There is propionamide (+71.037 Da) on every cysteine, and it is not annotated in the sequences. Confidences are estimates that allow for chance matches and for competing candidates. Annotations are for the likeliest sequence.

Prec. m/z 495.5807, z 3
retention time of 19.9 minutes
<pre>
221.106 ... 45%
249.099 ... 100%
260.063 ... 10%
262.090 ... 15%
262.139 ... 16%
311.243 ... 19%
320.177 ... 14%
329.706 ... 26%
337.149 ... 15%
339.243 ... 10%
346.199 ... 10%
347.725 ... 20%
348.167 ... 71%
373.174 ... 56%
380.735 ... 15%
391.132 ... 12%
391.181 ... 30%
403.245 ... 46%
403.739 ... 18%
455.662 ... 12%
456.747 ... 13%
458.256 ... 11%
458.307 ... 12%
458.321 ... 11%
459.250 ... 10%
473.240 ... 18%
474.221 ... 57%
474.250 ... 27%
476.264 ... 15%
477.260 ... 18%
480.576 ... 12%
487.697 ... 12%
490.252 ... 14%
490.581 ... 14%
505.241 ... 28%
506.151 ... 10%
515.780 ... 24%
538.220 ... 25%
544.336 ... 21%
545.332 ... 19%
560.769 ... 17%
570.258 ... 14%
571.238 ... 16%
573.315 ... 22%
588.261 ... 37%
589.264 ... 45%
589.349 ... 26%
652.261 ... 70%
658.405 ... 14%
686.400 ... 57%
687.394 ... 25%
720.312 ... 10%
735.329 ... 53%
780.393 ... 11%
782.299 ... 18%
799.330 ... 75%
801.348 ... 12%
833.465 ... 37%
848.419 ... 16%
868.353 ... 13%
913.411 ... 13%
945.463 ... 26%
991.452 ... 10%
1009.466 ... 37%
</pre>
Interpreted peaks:
  262.139 y2
  391.181 y3
  538.220 y4
  652.261 y5
  799.330 y6
  1009.466 y8
  505.241 y8 2+
  249.099 b2
  348.167 b3
  476.264 b4
  573.315 b5
  686.400 b6
  833.465 b7
  373.174 y3-H2O
  474.221 y4-CH4SO
  588.261 y5-CH4SO
  735.329 y6-CH4SO
  782.299 y6-NH3
  848.419 y7-CH4SO
  945.463 y8-CH4SO
  991.452 y8-H2O
  473.240 y8-CH4SO 2+
  560.769 y9-NH3 2+
  458.256 b4-H2O
  221.106 a2
  320.177 a3
  658.405 a6
Top candidate: [Glu->pyro-Glu]-EHVKPLFNM[Oxidation]EDK
Confidence in the match: likely
Could also be: none close
Observed mass: 1483.720 Da

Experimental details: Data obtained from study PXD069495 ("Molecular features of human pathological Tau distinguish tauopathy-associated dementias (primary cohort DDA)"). The sample is from Homo sapiens. Conditions of this sample: material: cerebral cortex; clinical group: chronic traumatic encephalopathy; extract: sarkosyl-insoluble fraction. Digestion: trypsin. MS/MS acquired on timsTOF Pro.